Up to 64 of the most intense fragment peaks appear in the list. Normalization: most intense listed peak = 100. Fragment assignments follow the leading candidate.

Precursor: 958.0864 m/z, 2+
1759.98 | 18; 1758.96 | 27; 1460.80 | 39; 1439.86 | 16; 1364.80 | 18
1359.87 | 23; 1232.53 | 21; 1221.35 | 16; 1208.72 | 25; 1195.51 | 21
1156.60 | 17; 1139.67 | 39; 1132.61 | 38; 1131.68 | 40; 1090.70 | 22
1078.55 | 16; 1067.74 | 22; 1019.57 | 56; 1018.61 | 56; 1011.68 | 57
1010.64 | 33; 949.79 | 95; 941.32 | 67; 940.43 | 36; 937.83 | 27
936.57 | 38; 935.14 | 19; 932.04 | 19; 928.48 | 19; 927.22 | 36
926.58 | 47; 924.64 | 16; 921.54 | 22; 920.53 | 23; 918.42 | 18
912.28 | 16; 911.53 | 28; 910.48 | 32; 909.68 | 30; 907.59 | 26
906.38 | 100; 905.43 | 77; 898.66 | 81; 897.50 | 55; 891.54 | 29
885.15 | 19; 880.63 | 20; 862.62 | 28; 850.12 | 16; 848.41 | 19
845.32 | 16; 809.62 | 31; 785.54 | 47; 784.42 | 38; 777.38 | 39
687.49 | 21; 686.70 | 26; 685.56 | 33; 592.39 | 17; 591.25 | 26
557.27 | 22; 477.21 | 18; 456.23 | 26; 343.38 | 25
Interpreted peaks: 343.38 -> b1+; 456.23 -> b2+; 477.21 -> y2+; 557.27 -> b3+; 591.25 -> y3+; 685.56 -> b4+; 777.38 -> y5+; 784.42 -> b5+; 848.41 -> y6+; 880.63 -> b6-NH3+; 897.50 -> b6+; 905.43 -> y7+; 1010.64 -> b7+; 1018.61 -> y8+; 1067.74 -> b8+; 1131.68 -> y9+; 1195.51 -> b10+
Possible peptides: {"[TMT6plex]-LLTQVLLGAGENTK[TMT6plex]": 0.99}
Modifications: a TMT 6/10/11-plex tag on the N-terminus and a TMT 6/10/11-plex tag on K14; Molecular formula: C80[13C]8H153N19[15N]2O25; Theoretical neutral mass: 1914.1556 Da; Precursor mass error: +1.4 ppm; Matched intensity: 28%; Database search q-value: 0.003; Observed mass: 1914.158 Da

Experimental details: The sample comes from Homo sapiens. Sample details: material: bronchoalveolar lavage fluid supernatant; mixed groups: active TB pretreatment and end of treatment in one TMT set; extract: albumin and IgG depleted, C18 StageTip fractionated peptides; fraction: fraction 9. Proteins were proteolysed with trypsin. Spectra were acquired by CID fragmentation; the instrument was Orbitrap Fusion Lumos. MS2 resolution: low (0.5 m/z tolerance).